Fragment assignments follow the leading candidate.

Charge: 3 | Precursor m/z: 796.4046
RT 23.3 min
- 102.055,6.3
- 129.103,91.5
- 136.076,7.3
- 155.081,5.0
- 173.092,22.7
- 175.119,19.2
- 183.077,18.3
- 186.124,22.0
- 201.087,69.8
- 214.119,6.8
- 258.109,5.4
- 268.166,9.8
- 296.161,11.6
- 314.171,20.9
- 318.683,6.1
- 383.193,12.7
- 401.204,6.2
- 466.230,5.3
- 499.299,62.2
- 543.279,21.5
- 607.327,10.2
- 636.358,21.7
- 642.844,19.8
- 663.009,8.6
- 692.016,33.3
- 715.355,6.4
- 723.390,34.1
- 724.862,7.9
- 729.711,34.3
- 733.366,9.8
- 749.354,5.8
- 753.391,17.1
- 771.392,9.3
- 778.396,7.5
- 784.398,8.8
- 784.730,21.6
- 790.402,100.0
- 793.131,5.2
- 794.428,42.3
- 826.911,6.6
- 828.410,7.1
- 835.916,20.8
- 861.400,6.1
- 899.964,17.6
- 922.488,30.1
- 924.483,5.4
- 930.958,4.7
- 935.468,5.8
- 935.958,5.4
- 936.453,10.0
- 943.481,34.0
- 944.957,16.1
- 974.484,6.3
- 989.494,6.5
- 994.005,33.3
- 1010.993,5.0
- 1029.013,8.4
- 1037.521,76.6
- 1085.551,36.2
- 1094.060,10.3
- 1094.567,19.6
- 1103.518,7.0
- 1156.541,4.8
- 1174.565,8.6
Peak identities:
a1: 102.055
Imm-Y: 136.076
a2: 173.092
y1: 175.119
b2-H2O: 183.077
b2: 201.087
int. EQ: 258.109
b3-H2O: 296.161
b3: 314.171
y5²⁺: 318.683
b4-H2O: 383.193
b4: 401.204
y4: 499.299
y9²⁺: 543.279
y10²⁺: 607.327
y5: 636.358
y11²⁺: 642.844
y18³⁺: 692.016
y6: 723.390
y19³⁺: 729.711
b13²⁺: 733.366
y20³⁺: 753.391
y13²⁺: 771.392
p-H2O³⁺: 790.402
y7: 794.428
y14-H2O²⁺: 826.911
b8-H2O: 828.410
y14²⁺: 835.916
y15²⁺: 899.964
y8: 922.488
b17-H2O²⁺: 935.958
b17-H2O²⁺+i: 936.453
y16²⁺: 943.481
b17²⁺: 944.957
b9: 974.484
y17²⁺: 994.005
y18-NH3²⁺: 1029.013
y18²⁺: 1037.521
y9: 1085.551
y19²⁺: 1094.060
y19²⁺+i: 1094.567
b10: 1103.518
b11-H2O: 1156.541
b11: 1174.565
Best hit: EAISTSKEQEAKYQASHPNLR
Match probability: 99%
Modified residues: none
Elemental formula: C101H163N31O36
Monoisotopic mass: 2386.1877 Da
Intensity explained: 80%
Bond coverage: 18 of 20
Observed mass: 2386.192 Da
Stretches of unproven order: P18-L20

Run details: The sample analysed here came from Homo sapiens. The study develops serial RNA interactome capture (serIC), repeated oligo-dT purification of UV-crosslinked poly(A) RNA-protein complexes, and applies it to nuclei of proliferating K562 cells to define the nuclear RNA-binding proteome. UV-crosslinked samples are compared with non-crosslinked controls across several replicate experiments. Whole proteomes of nuclear and cytoplasmic fractions are also measured for protein abundance. Conditions of this sample: strain: K562; material: cytoplasmic fraction; extract: total protein; method: nanoLC-MS/MS Q Exactive Plus, data-dependent. Proteins were cut into peptides with trypsin. Fragmentation mode: HCD.